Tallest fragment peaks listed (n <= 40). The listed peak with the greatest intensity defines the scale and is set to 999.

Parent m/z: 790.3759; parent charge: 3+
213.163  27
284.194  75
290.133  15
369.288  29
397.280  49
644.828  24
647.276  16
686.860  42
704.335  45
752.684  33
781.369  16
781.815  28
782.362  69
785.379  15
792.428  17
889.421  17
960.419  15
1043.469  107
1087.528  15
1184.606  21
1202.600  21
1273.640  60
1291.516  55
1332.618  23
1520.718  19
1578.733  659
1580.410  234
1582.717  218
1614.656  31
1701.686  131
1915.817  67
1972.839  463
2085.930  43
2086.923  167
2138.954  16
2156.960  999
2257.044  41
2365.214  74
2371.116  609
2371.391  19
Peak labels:
284.194	b3
369.288	a4
397.280	b4
752.684	y18 3+
1043.469	y16 2+
1291.516	y10
1614.656	y12
1701.686	y13
1915.817	y14
1972.839	y15
2085.930	y16
2138.954	y17-H2O
2156.960	y17
Proposed peptide: LVALGK(hib)SWHPEEFNC(cam)AHC(cam)K
Est. probability: 40%
Precursor neutral mass: 2368.106 Da

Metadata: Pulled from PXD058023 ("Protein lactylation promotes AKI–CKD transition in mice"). Sample from Mus musculus. The sample: material: kidney. Proteolysis was carried out with trypsin. Source instrument: timsTOF Pro. Fragments with a clear isotope pattern were recalculated as singly charged ions.